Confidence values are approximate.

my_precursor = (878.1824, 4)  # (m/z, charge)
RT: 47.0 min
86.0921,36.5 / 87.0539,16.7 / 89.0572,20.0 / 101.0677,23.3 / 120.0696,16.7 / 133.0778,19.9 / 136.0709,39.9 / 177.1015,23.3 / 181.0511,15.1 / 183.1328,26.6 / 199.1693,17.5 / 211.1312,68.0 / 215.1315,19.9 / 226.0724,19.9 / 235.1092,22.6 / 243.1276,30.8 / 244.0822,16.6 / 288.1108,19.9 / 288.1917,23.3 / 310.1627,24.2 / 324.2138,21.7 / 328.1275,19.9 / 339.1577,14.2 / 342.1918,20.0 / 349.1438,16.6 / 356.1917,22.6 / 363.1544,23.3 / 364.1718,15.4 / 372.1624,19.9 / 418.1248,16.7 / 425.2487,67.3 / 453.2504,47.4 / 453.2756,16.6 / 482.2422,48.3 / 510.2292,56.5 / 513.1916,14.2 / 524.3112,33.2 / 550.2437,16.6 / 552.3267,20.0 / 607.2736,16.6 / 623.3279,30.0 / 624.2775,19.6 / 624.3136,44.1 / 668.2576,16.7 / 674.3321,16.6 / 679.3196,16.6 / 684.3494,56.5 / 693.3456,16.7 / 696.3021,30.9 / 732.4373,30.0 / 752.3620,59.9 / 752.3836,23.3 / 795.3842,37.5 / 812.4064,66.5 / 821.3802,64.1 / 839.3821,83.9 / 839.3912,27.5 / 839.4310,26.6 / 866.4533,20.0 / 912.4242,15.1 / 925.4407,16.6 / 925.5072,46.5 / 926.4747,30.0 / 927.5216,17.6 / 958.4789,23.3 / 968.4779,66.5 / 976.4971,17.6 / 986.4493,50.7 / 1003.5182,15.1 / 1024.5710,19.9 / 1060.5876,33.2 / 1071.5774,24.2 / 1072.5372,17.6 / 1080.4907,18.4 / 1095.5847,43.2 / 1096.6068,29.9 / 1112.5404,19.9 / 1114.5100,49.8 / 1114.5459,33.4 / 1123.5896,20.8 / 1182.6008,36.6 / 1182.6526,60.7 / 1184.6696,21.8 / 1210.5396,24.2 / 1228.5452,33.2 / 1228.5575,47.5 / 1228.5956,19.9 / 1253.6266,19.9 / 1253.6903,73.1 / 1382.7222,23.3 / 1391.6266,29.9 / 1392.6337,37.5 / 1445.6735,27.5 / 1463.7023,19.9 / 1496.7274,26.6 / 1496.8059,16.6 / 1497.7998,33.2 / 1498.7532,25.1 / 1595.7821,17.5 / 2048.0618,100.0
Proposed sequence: APH(cam)FLESFQNYAPLLEVNEASGLLQC(cam)VHLR
Match probability: 25%
Could also be: (cam)-APHFLESFQNYAPLLEVNEASGLLQC(cam)VHLR, probability 10%; other, probability 65%
Positional isomers that this scan does not fully resolve.
Measured neutral mass: 3508.700 Da
Peak annotations under the best match: 87.0539 imm. N; 623.3279 b(5); 684.3494 y(5); 752.3620 b(6); 795.3842 y(6)-NH3; 812.4064 y(6); 821.3802 b(7)-H2O; 839.3912 b(7); 925.5072 y(7); 968.4779 b(8)-H2O; 986.4493 b(8); 1024.5710 y(18)²⁺; 1095.5847 y(9); 1112.5404 b(29)³⁺; 1114.5459 b(9); 1182.6526 y(10); 1210.5396 b(10)-H2O; 1228.5575 b(10); 1253.6266 y(22)-H2O²⁺; 1253.6903 y(11); 1382.7222 y(12); 1391.6266 b(11); 1392.6337 b(11) M+1; 1445.6735 b(12)-NH3; 1496.7274 y(13); 2048.0618 y(18)

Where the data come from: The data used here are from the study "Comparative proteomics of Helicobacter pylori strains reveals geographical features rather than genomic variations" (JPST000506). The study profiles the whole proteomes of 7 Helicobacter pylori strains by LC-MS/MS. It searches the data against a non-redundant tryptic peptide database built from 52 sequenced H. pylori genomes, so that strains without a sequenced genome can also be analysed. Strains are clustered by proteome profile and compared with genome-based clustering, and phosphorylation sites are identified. Digestion was done with trypsin.